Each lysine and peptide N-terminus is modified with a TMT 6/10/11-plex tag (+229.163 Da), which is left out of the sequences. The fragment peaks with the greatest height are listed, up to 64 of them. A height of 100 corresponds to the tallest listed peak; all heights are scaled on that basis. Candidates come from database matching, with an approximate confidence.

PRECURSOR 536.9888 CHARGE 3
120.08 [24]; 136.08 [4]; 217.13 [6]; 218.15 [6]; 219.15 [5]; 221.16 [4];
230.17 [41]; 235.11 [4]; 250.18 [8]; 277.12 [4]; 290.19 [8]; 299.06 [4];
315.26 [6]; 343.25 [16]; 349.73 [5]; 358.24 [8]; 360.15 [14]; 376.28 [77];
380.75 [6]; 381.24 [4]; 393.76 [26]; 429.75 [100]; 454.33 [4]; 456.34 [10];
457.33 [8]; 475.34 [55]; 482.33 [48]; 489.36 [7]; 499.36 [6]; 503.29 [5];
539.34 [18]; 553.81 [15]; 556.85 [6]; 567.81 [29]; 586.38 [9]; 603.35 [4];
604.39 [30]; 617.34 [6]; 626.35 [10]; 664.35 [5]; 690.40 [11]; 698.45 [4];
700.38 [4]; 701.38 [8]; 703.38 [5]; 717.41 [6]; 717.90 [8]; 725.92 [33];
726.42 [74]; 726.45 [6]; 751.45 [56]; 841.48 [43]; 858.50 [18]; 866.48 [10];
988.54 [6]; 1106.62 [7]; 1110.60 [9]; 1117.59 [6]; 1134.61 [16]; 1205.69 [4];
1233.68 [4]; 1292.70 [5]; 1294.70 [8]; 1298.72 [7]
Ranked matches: {"LRPFDFEVK": "99%"}
Modified residues: only the fixed ones
Formula: C71[13C]8H123N15[15N]2O18
Error: +0.3 ppm
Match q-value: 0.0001
Species: Drosophila melanogaster
Observed mass: 1607.945 Da
Stretches of unproven order: P3-F4
Fragment ions:
120.08 [24] <F immonium>; 136.08 [4] <unknown>; 217.13 [6] <unknown>; 218.15 [6] <unknown>; 219.15 [5] <unknown>; 221.16 [4] <unknown>;
230.17 [41] <cleaved tag>; 235.11 [4] <unknown>; 250.18 [8] <b2++>; 277.12 [4] <internal-FE>; 290.19 [8] <b3-NH3++>; 299.06 [4] <unknown>;
315.26 [6] <a1>; 343.25 [16] <b1>; 349.73 [5] <unknown>; 358.24 [8] <unknown>; 360.15 [14] <internal-PFD>; 376.28 [77] <y1>;
380.75 [6] <unknown>; 381.24 [4] <unknown>; 393.76 [26] <unknown>; 429.75 [100] <b5++>; 454.33 [4] <unknown>; 456.34 [10] <unknown>;
457.33 [8] <y2-H2O>; 475.34 [55] <y2>; 482.33 [48] <b2-NH3>; 489.36 [7] <unknown>; 499.36 [6] <b2>; 503.29 [5] <b6++>;
539.34 [18] <unknown>; 553.81 [15] <unknown>; 556.85 [6] <unknown>; 567.81 [29] <b7++>; 586.38 [9] <y3-H2O>; 603.35 [4] <unknown>;
604.39 [30] <y3>; 617.34 [6] <b8++>; 626.35 [10] <unknown>; 664.35 [5] <unknown>; 690.40 [11] <unknown>; 698.45 [4] <unknown>;
700.38 [4] <unknown>; 701.38 [8] <unknown>; 703.38 [5] <unknown>; 717.41 [6] <unknown>; 717.90 [8] <unknown>; 725.92 [33] <unknown>;
726.42 [74] <unknown>; 726.45 [6] <b4-NH3>; 751.45 [56] <y4>; 841.48 [43] <b5-NH3>; 858.50 [18] <b5>; 866.48 [10] <y5>;
988.54 [6] <b6-NH3>; 1106.62 [7] <a7>; 1110.60 [9] <y7>; 1117.59 [6] <b7-NH3>; 1134.61 [16] <b7>; 1205.69 [4] <a8>;
1233.68 [4] <b8>; 1292.70 [5] <unknown>; 1294.70 [8] <unknown>; 1298.72 [7] <unknown>

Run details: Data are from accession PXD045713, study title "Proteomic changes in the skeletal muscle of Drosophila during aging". The sample under study is from Drosophila melanogaster. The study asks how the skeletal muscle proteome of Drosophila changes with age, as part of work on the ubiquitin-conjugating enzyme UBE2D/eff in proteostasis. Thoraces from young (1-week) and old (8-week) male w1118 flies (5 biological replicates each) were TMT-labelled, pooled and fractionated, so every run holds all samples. Experimental condition: run type: fraction series; strain: w1118; material: thorax (skeletal muscle), male; mixed conditions: age 1 week and 8 weeks; fraction: 6. Cleavage enzyme: trypsin. Mass spectrometer Orbitrap Fusion, fragmentation HCD.